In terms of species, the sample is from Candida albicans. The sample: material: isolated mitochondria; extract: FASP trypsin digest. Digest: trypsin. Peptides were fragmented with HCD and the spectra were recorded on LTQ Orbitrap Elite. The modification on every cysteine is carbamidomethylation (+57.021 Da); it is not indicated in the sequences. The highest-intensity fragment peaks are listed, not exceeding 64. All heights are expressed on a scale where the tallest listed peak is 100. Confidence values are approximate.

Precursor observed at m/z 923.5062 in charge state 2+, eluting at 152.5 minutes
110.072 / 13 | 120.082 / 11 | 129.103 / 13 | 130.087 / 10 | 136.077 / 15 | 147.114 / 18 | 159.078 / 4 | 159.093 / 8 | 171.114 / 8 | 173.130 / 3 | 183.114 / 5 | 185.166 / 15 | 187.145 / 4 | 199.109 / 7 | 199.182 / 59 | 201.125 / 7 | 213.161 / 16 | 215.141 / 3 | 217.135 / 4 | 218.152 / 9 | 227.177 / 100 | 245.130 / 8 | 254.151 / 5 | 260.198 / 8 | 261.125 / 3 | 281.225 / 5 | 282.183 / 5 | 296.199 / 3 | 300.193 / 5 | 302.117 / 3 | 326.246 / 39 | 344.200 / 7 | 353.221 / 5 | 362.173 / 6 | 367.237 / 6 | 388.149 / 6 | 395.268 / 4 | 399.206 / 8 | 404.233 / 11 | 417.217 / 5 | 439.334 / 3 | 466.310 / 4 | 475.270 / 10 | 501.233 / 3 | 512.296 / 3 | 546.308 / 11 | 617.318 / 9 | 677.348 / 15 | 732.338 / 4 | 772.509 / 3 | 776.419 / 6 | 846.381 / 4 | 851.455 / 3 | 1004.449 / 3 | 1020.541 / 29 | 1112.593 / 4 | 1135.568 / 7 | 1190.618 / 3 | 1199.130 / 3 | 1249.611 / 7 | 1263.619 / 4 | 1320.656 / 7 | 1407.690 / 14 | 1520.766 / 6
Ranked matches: {"IIVLSANDPFVMAAWAK": "near certain"}
Modifications: none
Calculated monoisotopic mass: 1844.9859 Da
Mass error: +6.5 ppm
Matched intensity: 75%
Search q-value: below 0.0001
Protein's organism: Candida albicans
Stretches of unproven order: P9-F10
Explained peaks:
* 120.082 = imm F
* 129.103 = y1-H2O
* 130.087 = y1-NH3
* 147.114 = y1
* 159.078 = int SA
* 159.093 = imm W
* 185.166 = int IV-CO
* 199.182 = a2
* 201.125 = y2-NH3
* 213.161 = int IV
* 217.135 = int PF-CO
* 218.152 = y2
* 227.177 = b2
* 245.130 = int PF
* 282.183 = int VLS-H2O
* 300.193 = int VLS
* 326.246 = b3
* 344.200 = int PFV
* 388.149 = int SAND
* 404.233 = y3
* 439.334 = b4
* 475.270 = y4
* 546.308 = y5
* 617.318 = int PFVMAA
* 677.348 = y6
* 776.419 = y7
* 1020.541 = y9
* 1135.568 = y10
* 1249.611 = y11
* 1320.656 = y12
* 1407.690 = y13
* 1520.766 = y14